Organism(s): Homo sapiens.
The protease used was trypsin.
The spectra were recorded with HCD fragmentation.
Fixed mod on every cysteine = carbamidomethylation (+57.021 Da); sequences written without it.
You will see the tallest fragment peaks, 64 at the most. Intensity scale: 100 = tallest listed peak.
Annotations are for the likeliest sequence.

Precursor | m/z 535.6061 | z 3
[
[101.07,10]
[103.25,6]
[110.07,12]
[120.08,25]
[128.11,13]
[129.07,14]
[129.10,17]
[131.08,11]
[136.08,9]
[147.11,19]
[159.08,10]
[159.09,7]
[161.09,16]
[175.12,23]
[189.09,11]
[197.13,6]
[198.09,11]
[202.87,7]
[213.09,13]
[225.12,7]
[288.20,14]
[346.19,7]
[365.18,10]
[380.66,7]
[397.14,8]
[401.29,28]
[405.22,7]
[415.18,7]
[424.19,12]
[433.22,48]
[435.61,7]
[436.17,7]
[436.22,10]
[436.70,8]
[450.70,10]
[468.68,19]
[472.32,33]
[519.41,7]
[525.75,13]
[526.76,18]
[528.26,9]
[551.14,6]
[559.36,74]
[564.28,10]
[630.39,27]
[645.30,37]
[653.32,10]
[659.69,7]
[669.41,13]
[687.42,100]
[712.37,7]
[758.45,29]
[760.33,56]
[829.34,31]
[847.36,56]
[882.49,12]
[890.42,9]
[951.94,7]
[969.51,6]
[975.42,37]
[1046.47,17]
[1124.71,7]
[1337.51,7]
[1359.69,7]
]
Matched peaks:
175.12 y1
288.20 y2
401.29 y3
472.32 y4
559.36 y5
630.39 y6
687.42 y7
758.45 y8
346.19 b2
433.22 b3
645.30 b5
760.33 b6
380.66 b6++
847.36 b7
424.19 b7++
975.42 b9
1046.47 b10
669.41 y7-H2O
829.34 b7-H2O
415.18 b7-H2O++
450.70 b8-H2O++
405.22 a3
101.07 int AG-CO
129.07 int AG
131.08 int SA-CO
159.08 int SA
213.09 int PD
120.08 imm(F)
Peptide call: (ac)-RFSPDDSAGASALLR [99%]
Formula: C68H109N21O24; Calculated monoisotopic mass: 1603.7954 Da; Explained intensity: 68%; Cleavages seen: 12 of 14; Protein match: Thyroglobulin (TG, P01266); Taxon: Homo sapiens; Measured neutral mass: 1603.796 Da